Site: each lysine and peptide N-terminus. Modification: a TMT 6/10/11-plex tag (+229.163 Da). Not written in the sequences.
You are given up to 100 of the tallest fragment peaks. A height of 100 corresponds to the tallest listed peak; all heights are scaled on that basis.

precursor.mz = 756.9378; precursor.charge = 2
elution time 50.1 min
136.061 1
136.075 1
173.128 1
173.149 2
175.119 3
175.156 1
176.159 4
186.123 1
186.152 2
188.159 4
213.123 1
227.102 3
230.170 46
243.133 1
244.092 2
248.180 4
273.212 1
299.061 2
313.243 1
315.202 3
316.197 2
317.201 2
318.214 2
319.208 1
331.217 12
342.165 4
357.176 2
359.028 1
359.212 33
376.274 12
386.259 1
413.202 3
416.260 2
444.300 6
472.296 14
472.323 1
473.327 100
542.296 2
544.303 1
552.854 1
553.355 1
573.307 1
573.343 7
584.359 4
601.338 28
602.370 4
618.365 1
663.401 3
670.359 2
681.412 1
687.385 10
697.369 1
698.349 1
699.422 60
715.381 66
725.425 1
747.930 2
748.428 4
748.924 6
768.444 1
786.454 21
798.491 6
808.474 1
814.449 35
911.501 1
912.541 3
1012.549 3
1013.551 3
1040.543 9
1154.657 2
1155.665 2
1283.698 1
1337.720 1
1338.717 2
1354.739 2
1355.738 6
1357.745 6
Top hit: ELENVPEPK - 99%
Monoisotopic mass: 1511.8601 Da | Precursor error: +0.6 ppm | Explained intensity: 85% | Bond coverage: 8 of 8 | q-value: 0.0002 | Residues whose order the peaks leave open: none
Fragment annotation:
m/z 227.102: internal PE
m/z 230.170: whole tag
m/z 243.133: internal LE
m/z 244.092: internal EN
m/z 331.217: a1
m/z 357.176: internal LEN
m/z 359.212: b1
m/z 376.274: y1
m/z 444.300: a2
m/z 472.296: b2
m/z 473.327: y2
m/z 573.343: a3
m/z 584.359: y3-18
m/z 601.338: b3
m/z 602.370: y3
m/z 681.412: y4-18
m/z 687.385: a4
m/z 697.369: b4-18
m/z 698.349: b4-17
m/z 699.422: y4
m/z 715.381: b4
m/z 747.930: prec-18(2+)
m/z 748.428: prec-17(2+)
m/z 748.924: prec-17(2+) iso1
m/z 786.454: a5
m/z 798.491: y5
m/z 814.449: b5
m/z 911.501: b6
m/z 912.541: y6
m/z 1012.549: a7
m/z 1013.551: a7 iso1
m/z 1040.543: b7
m/z 1154.657: y8
m/z 1155.665: y8 iso1

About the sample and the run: The sample derives from Drosophila melanogaster. The sample: run type: fraction series; strain: w1118; material: thorax (skeletal muscle), male; mixed conditions: age 1 week and 8 weeks; fraction: 1. Proteins were proteolysed with trypsin. Fragmentation: HCD; instrument: Orbitrap Fusion.